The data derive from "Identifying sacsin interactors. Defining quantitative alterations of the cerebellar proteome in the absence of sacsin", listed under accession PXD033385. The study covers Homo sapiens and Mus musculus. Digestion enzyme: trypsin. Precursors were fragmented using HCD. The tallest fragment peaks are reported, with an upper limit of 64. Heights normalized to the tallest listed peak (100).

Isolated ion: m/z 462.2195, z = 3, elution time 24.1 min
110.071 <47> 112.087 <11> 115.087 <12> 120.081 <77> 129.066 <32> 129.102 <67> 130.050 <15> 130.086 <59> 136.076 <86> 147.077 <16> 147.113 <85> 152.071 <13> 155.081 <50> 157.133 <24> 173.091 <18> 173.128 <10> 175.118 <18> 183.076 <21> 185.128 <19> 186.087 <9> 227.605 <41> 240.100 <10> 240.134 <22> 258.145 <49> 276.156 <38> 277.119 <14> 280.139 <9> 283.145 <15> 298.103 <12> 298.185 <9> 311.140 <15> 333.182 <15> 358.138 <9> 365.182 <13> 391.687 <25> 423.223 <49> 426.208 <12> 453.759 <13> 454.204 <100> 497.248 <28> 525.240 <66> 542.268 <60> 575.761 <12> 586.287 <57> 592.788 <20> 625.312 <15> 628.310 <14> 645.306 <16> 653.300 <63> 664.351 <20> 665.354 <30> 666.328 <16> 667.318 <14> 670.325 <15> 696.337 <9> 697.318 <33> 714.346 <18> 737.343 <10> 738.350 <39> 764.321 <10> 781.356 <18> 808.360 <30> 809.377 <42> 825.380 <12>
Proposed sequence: EADRAQQYFEK (99%)
Modifications: none
Calculated mass: 1383.6419 Da
Error: -3.8 ppm
Order not fixed by the main ion series: D3-Q6
Ions assigned: 454.204 = b4-H2O; 136.076 = imm Y; 147.113 = y1; 120.081 = imm F; 129.102 = y1-H2O; 525.240 = b5-H2O; 653.300 = b6-H2O; 130.086 = y1-NH3; 586.287 = y4; 423.223 = y3; 258.145 = y2-H2O; 227.605 = b4-H2O 2+; 276.156 = y2; 697.318 = y5-NH3; 183.076 = b2-H2O; 592.788 = y9 2+; 781.356 = b7-H2O; 173.091 = a2; 714.346 = y5; 283.145 = int. YF-CO; 311.140 = int. YF; 277.119 = int. FE; 628.310 = y10 2+; 825.380 = y6-NH3; 298.103 = b3-H2O; 112.087 = imm R-NH3; 696.337 = y5-H2O